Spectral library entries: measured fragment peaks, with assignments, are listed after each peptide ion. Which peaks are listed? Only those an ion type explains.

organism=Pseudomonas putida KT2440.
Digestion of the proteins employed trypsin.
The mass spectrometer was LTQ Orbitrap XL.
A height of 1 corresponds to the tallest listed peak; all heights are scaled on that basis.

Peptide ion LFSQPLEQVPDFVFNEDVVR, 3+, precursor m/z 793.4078
175.119   0.22 y1
213.087   0.40 int PD
233.164   0.15 a2
261.160   0.08 b2
340.186   0.04 int PLE
360.157   0.30 int PDF
468.246   0.17 int QPLE
488.285   0.08 y4
567.311   0.14 int PLEQV
617.323   0.08 y5
668.826   0.14 y11++
731.369   0.38 y6
878.436   1.00 y7
943.483   0.09 b8
977.497   0.23 y8
1042.547   0.04 b9
1124.572   0.20 y9
1239.579   0.04 y10
1336.653   0.83 y11
Match confidence: very high

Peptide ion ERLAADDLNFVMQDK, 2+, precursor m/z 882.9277
129.102   0.89 y1-H2O
130.086   0.10 y1-NH3
147.113   0.48 y1
262.140   0.56 y2
372.189   0.10 y3-H2O
373.171   0.11 y3-NH3
390.196   0.23 y3
521.238   1.00 y4
573.284   0.21 b10++
620.308   0.10 y5
656.334   0.36 b6
771.357   0.55 b7
873.929   0.66 prec-H2O++
874.425   0.92 prec-NH3++
998.490   0.43 b9
1145.571   0.61 b10
1244.626   0.74 b11
1375.663   0.44 b12
1618.757   0.10 b14
Match confidence: high

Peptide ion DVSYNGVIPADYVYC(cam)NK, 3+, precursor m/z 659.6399
136.076   0.48 immonium Y
141.102   0.12 int PA-CO
169.097   0.18 int PA
187.107   1.00 a2
215.103   0.12 b2
261.156   0.12 y2
271.140   0.17 int NGV
284.124   0.56 b3-H2O
421.185   0.22 y3
447.188   0.13 b4-H2O
565.251   0.40 y9++
584.248   0.83 y4
636.261   0.06 b6
683.320   0.32 y5
846.379   0.17 y6
961.407   0.32 y7
1032.436   0.20 y8
1129.495   0.87 y9
Match confidence: very high

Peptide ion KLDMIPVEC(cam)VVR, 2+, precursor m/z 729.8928
175.118   0.03 y1
242.185   0.05 b2
357.212   0.09 b3
360.157   0.07 int LDM
488.256   0.03 b4
573.343   0.16 a5
601.335   0.22 b5
858.449   1.00 y7
971.529   0.10 y8
1102.577   0.08 y9
1217.601   0.20 y10
1330.693   0.09 y11
Match confidence: very high

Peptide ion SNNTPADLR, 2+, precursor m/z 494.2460
70.066   0.05 immonium P
87.056   0.07 immonium N
175.119   0.11 y1
185.055   0.10 b2-NH3
202.082   0.49 b2
216.097   0.05 int NT
286.162   0.03 y5++
288.202   0.84 y2
299.098   0.09 b3-NH3
417.172   0.03 b4
571.319   1.00 y5
672.365   0.13 y6
786.410   0.19 y7
Match confidence: very high